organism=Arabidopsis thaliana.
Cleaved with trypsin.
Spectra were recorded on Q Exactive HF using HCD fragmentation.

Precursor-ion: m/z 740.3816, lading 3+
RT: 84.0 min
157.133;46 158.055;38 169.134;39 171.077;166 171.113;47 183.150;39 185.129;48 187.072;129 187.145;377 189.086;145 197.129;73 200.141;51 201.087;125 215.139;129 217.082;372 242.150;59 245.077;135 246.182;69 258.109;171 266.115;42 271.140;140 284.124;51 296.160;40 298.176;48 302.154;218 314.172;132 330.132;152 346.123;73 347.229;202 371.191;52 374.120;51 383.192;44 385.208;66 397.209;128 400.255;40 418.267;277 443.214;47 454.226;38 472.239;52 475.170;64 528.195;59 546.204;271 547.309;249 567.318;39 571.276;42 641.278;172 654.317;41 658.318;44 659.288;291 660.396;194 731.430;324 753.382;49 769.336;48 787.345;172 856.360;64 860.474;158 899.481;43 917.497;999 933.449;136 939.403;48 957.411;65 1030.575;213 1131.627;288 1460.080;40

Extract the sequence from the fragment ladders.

For the precursor at m/z 740.3816 in charge state 3+, the neutral mass is 2218.123 Da.

y series (read from the C-terminus; start 19.018, water plus a proton):
y2 246.182: +227.164 = a gap, perhaps K + V
y3 347.229: +101.047 = T
y4 418.267: +71.038 = A
y5 547.309: +129.042 = E
y6 660.396: +113.087 = L/I
y7 731.430: +71.034 = A
y8 860.474: +129.044 = E
y9 917.497: +57.023 = G
y10 1030.575: +113.078 = L/I
y11 1131.627: +101.052 = T
Taking the last y ion from MH+ leaves 1087.50 = a stretch that the mass alone does not identify

b ladder, read from the N-terminal end, beginning with a proton (1.007):
b2 217.082: +216.075 = a gap, perhaps C + L/I, or D + T, or E + S
b3 346.123: +129.041 = E
b4 475.170: +129.047 = E
b5 546.204: +71.034 = A
b6 659.288: +113.084 = L/I
b7 787.345: +128.057 = Q

Joining the ladders at b 787.345 and y 1131.627: 301.17 = a stretch that the mass alone does not identify

Result: <216.075>EEALQ<301.17>TLGEALEAT<227.164>, incomplete where a mass is shown. Each L may be isoleucine.

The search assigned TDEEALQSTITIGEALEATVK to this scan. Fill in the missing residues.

TD accounts for the 216.075 gap (calc. 216.075).
STI accounts for the 301.17 gap (calc. 301.164).
VK accounts for the 227.164 gap (calc. 227.163).
The whole peptide comes to 2218.122 Da, against 2218.123 measured.

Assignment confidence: confident, 99%
Peak assignments: AL-CO internal (157.133); IG internal (171.113); AL internal (185.129); GE internal (187.072); TI-CO internal (187.145); a2 (189.086); TI-H2O internal (197.129); EA internal (201.087); TI internal (215.139); b2 (217.082); LQ internal (242.150); DE internal (245.077); y2 (246.182); GEA internal (258.109); EAL-H2O internal (296.160); EAL internal (314.172); EEA internal (330.132); b3 (346.123); y3 (347.229); IGEA internal (371.191); DEE internal (374.120); ALEA internal (385.208); y4-H2O (400.255); y4 (418.267); EEAL internal (443.214); b4 (475.170); b5-H2O (528.195); b5 (546.204); y5 (547.309); b6-H2O (641.278); b6 (659.288); y6 (660.396); y7 (731.430); b7-H2O (769.336); b7 (787.345); y8 (860.474); y9-H2O (899.481); y9 (917.497); b9-H2O (957.411); y10 (1030.575); y11 (1131.627)